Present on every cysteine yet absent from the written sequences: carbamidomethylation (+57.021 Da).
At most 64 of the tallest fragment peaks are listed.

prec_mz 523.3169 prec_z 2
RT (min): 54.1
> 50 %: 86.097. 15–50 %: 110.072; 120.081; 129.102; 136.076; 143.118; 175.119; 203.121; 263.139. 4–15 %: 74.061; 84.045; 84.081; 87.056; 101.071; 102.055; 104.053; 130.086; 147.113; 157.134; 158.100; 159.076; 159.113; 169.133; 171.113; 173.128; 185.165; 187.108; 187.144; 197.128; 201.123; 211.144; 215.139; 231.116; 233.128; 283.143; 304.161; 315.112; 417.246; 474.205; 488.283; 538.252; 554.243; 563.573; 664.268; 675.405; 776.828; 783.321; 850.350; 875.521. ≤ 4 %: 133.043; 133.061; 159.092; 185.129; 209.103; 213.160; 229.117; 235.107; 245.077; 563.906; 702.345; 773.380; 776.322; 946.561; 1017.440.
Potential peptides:
1. VASLSNTLLK, 0.65
Precursor neutral mass: 1044.619 Da
Annotated peaks: 74.061 (Imm-T); 84.081 (Imm-K-NH3); 86.097 (Imm-L/I); 87.056 (Imm-N); 129.102 (y_1-H2O); 130.086 (y_1-NH3); 143.118 (a_2); 147.113 (y_1); 171.113 (b_2); 675.405 (y_6); 875.521 (y_8); 946.561 (y_9)

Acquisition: Sample organism: Giardia lamblia ATCC 50803. Recorded for this sample: material: trophozoite cells; medium: TYI-S-33; strain: WB-C6; genotype: parental, metronidazole sensitive. Digested with trypsin. Spectra were recorded on Q Exactive Plus using HCD fragmentation.